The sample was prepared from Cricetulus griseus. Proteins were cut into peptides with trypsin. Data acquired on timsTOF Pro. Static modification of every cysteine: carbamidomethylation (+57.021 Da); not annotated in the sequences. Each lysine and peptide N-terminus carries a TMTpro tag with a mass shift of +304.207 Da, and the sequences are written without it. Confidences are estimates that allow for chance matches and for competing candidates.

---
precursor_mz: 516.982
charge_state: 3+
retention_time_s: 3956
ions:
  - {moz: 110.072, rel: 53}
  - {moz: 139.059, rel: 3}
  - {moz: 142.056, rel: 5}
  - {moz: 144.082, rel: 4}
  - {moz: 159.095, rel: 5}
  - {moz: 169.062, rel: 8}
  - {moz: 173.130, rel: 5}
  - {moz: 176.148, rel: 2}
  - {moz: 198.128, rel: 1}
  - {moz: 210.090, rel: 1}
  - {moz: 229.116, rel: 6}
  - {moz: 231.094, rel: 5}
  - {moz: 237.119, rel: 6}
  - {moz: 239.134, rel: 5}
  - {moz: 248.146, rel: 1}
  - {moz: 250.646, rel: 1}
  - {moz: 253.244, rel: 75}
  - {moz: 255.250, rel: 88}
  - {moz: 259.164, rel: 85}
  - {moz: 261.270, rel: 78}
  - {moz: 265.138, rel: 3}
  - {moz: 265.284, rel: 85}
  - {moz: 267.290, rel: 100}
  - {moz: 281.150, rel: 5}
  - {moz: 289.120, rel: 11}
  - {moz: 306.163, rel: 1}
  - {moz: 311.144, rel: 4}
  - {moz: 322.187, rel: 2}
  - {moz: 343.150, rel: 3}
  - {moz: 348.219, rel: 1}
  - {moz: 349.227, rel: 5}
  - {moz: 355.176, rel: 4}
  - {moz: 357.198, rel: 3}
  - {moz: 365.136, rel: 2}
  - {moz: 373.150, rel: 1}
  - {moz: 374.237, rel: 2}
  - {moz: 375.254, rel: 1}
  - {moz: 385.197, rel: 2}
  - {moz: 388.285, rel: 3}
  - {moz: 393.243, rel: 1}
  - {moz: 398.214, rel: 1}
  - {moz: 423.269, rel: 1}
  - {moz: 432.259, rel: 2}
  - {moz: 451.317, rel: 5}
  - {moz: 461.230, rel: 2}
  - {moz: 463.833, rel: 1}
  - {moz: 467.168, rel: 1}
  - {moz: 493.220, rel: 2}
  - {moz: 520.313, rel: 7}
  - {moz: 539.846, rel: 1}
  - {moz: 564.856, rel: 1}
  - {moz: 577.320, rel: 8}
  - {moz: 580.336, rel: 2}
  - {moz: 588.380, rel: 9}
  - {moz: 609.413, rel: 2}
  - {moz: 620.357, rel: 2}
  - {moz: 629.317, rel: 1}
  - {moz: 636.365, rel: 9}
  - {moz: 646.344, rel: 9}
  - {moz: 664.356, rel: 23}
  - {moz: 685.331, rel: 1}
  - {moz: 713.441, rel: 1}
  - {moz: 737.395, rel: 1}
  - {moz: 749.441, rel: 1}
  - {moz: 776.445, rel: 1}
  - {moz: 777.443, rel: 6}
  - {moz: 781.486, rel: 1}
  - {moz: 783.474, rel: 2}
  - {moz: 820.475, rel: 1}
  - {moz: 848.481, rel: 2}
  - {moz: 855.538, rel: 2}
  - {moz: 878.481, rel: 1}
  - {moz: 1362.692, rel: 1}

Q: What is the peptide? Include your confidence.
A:
* SQGSLALHK (prob. 99%)

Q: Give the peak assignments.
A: immonium H (110.072), y1 (451.317), b2 (520.313), b3 (577.320), y2 (588.380), a4 (636.365), b4-18 (646.344), b4 (664.356), b5 (777.443), b6 (848.481)